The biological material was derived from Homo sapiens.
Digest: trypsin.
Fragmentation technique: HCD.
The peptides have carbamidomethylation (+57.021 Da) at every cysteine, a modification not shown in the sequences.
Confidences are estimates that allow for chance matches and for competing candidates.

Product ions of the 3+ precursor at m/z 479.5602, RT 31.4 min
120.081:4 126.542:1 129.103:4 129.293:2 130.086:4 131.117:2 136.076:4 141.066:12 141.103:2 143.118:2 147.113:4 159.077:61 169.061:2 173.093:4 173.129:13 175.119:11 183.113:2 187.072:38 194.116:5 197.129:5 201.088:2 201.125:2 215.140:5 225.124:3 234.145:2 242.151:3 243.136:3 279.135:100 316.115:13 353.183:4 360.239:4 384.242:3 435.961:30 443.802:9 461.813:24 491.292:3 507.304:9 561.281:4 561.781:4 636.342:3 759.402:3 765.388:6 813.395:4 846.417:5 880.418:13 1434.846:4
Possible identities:
1. DAELQDQ[Deamidated]EFGKR (firm, 99%)
Modifications: deamidation on Q7
Bonds covered: 8 of 11
Organism: Homo sapiens
Measured neutral mass: 1435.659 Da
Order not fixed by the main ion series: D1-A2, L4-Q5, G10-K11
Peak assignments:
y(1): 175.12
y(3): 360.24
y(4): 507.30
y(5): 636.34
y(6): 765.39
y(7): 880.42
y(9)^2: 561.28
b(2): 187.07
b(3): 316.12
b(2)-H2O: 169.06
a(2): 159.08
immonium F: 120.08
y(9)^2+i: 561.78